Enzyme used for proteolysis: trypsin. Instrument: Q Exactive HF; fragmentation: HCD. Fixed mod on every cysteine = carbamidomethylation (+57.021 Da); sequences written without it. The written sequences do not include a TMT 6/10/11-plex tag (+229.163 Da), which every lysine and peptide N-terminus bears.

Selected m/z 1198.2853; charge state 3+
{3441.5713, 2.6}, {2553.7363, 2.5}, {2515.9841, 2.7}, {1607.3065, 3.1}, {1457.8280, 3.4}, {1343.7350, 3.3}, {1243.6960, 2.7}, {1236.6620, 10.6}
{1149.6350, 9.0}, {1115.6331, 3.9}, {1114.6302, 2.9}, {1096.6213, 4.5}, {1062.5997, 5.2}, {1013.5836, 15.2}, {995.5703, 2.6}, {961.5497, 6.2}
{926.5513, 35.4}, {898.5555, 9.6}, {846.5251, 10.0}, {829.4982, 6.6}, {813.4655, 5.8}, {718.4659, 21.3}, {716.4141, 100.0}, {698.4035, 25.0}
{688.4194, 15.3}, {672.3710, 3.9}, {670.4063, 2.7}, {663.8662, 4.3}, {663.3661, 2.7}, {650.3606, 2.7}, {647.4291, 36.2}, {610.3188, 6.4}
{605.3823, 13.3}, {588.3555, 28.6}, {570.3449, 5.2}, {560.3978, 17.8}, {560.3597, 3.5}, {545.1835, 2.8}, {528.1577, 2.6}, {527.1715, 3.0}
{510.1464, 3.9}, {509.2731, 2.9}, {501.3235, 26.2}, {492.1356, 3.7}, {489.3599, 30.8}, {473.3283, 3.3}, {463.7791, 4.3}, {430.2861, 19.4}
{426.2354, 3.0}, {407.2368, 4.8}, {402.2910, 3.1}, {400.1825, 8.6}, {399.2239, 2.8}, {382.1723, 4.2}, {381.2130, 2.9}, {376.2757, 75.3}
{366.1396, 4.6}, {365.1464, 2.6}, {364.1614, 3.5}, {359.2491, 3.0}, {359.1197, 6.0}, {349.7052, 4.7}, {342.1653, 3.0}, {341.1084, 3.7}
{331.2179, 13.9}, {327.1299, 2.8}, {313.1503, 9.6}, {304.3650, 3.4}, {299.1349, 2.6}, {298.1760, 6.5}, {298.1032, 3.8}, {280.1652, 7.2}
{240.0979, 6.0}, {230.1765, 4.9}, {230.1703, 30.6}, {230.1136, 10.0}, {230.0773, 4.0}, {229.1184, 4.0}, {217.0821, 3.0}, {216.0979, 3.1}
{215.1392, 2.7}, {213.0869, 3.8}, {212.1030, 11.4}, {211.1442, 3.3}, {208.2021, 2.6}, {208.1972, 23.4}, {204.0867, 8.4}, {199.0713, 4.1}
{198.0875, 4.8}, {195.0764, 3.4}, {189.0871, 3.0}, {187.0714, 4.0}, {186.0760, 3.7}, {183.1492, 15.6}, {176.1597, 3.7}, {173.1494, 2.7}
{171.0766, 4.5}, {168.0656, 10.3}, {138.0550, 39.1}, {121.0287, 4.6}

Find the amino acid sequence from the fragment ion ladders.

For the precursor at m/z 1198.2853 in charge state 3+, the neutral mass is 3591.834 Da.

y ladder (C-terminus first), start = water + proton (19.018):
y1 376.2757: +357.2579 = K(+229.16)
y2 489.3599: +113.0842 = L/I
y3 560.3978: +71.0379 = A
y4 647.4291: +87.0313 = S
y5 718.4659: +71.0368 = A
y6 846.5251: +128.0592 = Q
y7 961.5497: +115.0246 = D
y8 1062.5997: +101.0500 = T
y9 1149.6350: +87.0353 = S
y10 1236.6620: +87.0270 = S
Going from the last y ion to the whole peptide (MH+): 2356.18 = a gap of unknown composition

For the b series, read from the N-terminus and start from a proton (1.007):
b1 331.2179: +330.2106 = T with the terminal +229.16
b2 430.2861: +99.0682 = V
b3 501.3235: +71.0374 = A
b4 588.3555: +87.0320 = S
b5 716.4141: +128.0586 = Q
b6 813.4655: +97.0514 = P
b7 926.5513: +113.0858 = L/I
b8 1013.5836: +87.0323 = S
b9 1114.6302: +101.0466 = T
b11 1343.7350: +229.1048 = possibly Q + T (order not shown)

Across the two ladders, b 1343.7350 to the complement of y 1236.6620: 1013.45 = a gap of unknown composition

What the steps support is TVASQPLST[229.1048 Da][1013.45 Da]SSTDQASALK; they leave the rest open. L = Leu or Ile.

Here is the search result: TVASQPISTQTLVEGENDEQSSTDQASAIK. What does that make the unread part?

229.1048: QT, 229.106 by calculation
1013.45: LVEGENDEQ, 1013.430 by calculation
Whole peptide: calculated 3591.816 Da, measured 3591.834.

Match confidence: 99%
Fragment annotation: {"internal-ST-H2O": 171.0766, "internal-PI-CO": 183.1492, "internal-EG": 187.0714, "internal-ST": 189.0871, "internal-SQ-H2O": 198.0875, "internal-TD-H2O": 199.0713, "internal-PI": 211.1442, "internal-TQ-H2O": 212.1030, "internal-TL": 215.1392, "internal-SQ": 216.0979, "internal-TD": 217.0821, "internal-VE": 229.1184, "internal-ND": 230.0773, "internal-TQ": 230.1136, "cleaved tag": 230.1703, "internal-PIS-H2O": 280.1652, "internal-PIS": 298.1760, "internal-SQP": 313.1503, "b1": 331.2179, "internal-END-H2O": 341.1084, "internal-END": 359.1197, "y1-NH3": 359.2491, "y1": 376.2757, "internal-PIST": 399.2239, "a2": 402.2910, "internal-SQPI": 426.2354, "b2": 430.2861, "a3": 473.3283, "y2": 489.3599, "b3": 501.3235, "a4": 560.3597, "y3": 560.3978, "b4-H2O": 570.3449, "b4": 588.3555, "y10-NH3 2+": 610.3188, "y4": 647.4291, "a5": 688.4194, "b5-H2O": 698.4035, "b5": 716.4141, "y5": 718.4659, "b6": 813.4655, "y6-NH3": 829.4982, "y6": 846.5251, "a7": 898.5555, "b7": 926.5513, "y7": 961.5497, "b8-H2O": 995.5703, "b8": 1013.5836, "y8": 1062.5997, "b9-H2O": 1096.6213, "b9": 1114.6302, "b9 isotope": 1115.6331, "y9": 1149.6350, "y10": 1236.6620, "b11": 1343.7350}